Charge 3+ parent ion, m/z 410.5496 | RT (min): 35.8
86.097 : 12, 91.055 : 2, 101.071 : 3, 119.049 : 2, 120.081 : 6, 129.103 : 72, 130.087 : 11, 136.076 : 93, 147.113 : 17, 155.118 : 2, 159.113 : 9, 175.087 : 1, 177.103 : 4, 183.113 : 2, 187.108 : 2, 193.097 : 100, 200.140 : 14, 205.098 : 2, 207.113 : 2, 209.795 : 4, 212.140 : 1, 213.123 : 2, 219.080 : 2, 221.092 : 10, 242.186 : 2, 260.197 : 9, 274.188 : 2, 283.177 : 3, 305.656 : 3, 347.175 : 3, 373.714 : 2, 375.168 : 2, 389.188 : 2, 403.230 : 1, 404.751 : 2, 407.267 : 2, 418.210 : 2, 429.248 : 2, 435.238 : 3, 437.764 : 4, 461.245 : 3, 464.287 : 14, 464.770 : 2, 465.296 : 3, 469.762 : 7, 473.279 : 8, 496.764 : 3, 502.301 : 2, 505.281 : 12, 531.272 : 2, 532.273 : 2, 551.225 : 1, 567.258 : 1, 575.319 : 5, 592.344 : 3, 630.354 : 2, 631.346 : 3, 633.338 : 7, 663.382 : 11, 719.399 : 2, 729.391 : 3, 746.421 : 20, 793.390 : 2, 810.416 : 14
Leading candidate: GYAKM(ox)AQGFLK
Est. probability: 0.99
Also possible: none
Modified residues: oxidation on M5
Molecular formula: C56H88N14O15S
Calculated mass: 1228.6274 Da
Precursor mass error: -0.4 ppm
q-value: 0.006
Specificity: one end was not made by the enzyme
Stretches of unproven order: G1-Y2
Assigned peaks: a2 (193.097), immonium Y (136.076), y1-H2O (129.103), y7-CH4SO (746.421), y1 (147.113), y4 (464.287), int AK (200.140), y7 (810.416), y9++ (505.281), immonium L/I (86.097), y6 (663.382), y1-NH3 (130.087), b2 (221.092), y2 (260.197), y9-CH4SO++ (473.279), y8++ (469.762), immonium F (120.081), y5-NH3 (575.319), y8-CH4SO++ (437.764), int GF-CO (177.103), y5 (592.344), int AKM(ox) (347.175), y8-NH3++ (461.245), y9-NH3++ (496.764), immonium Q (101.071), int GF (205.098), y3 (407.267), y7-NH3 (793.390), int M(ox)A (219.080), b7-NH3++ (375.168), int AKM(ox)A (418.210), y2-H2O (242.186), b5 (567.258)

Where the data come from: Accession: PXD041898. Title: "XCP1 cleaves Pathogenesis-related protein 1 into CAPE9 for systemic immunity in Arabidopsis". Source species: Arabidopsis thaliana. Untargeted peptidome profiling of salicylic acid-treated Arabidopsis thaliana wild-type leaves to identify endogenous peptides, including the PR1-derived cytokine CAPE9. The sample: material: Leaf; genotype: wild type; treatment: salicylic acid. Digestion of the proteins employed trypsin. MS instrument: Q Exactive HF.